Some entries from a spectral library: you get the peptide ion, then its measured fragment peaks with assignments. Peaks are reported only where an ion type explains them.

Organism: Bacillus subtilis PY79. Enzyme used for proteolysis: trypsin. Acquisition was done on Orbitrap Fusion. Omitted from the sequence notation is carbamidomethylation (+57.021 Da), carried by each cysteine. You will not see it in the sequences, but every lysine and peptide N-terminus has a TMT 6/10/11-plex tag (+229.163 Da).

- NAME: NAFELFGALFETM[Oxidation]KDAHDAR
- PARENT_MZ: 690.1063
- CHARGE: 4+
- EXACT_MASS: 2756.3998
m/e	Height	label
804.449	100	b5
120.081	78	Imm-F
246.157	58	y2
569.281	58	y5
1501.767	51	y11-CH4SO
1742.908	40	y14-CH4SO
562.321	37	b3
415.252	34	b2
1008.539	30	b7
1614.848	24	y12-CH4SO
230.171	22	tag ion
1354.697	22	y10-CH4SO
1565.765	21	y11
1225.659	21	y9-CH4SO
1079.577	20	b8
1889.978	17	y15-CH4SO
1806.908	17	y14
951.517	16	b6
684.310	12	y6
1685.887	12	y13-CH4SO
1289.652	11	y9
786.433	10	b5-H2O
534.327	10	a3
776.453	10	a5
1678.848	9	y12
175.119	9	y1
1418.695	9	y10
344.214	8	b1
205.098	8	int. FG
276.135	7	y5-H2O^2
1953.977	7	y15
387.257	6	a2
1041.567	6	y7
110.071	5	Imm-H
1749.885	4	y13
Probability: 0.99